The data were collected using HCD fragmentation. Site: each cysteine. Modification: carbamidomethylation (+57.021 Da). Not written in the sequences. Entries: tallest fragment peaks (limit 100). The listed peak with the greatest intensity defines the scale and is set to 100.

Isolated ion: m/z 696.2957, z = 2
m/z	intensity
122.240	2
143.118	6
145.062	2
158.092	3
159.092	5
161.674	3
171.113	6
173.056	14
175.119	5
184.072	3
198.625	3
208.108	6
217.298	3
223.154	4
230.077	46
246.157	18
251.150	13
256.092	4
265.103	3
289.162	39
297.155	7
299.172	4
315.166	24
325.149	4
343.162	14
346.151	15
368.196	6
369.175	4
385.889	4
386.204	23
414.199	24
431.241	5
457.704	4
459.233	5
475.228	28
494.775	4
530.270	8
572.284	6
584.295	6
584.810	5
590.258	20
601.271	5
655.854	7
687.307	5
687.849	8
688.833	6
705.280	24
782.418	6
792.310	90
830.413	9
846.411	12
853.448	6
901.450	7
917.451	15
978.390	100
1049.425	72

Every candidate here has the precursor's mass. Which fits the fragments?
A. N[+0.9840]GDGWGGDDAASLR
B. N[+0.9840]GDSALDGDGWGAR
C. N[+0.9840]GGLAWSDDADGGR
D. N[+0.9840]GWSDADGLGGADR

Answer C: N[+0.9840]GGLAWSDDADGGR. Match counts for b and y ions: 2 for A, 3 for B, 13 for C and 3 for D.

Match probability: 99%
Fragment assignments: internal GL-CO 143.12; a2 145.06; y1-NH3 158.09; immonium W 159.09; internal GL 171.11; b2 173.06; y1 175.12; b3 230.08; y3 289.16; internal GGLA 299.17; a4 315.17; b4-H2O 325.15; b4 343.16; a5 386.20; b5 414.20; y5 475.23; y6 590.26; y12-H2O^2 601.27; b7 687.31; y7 705.28; y8 792.31; y9 978.39; y10 1049.43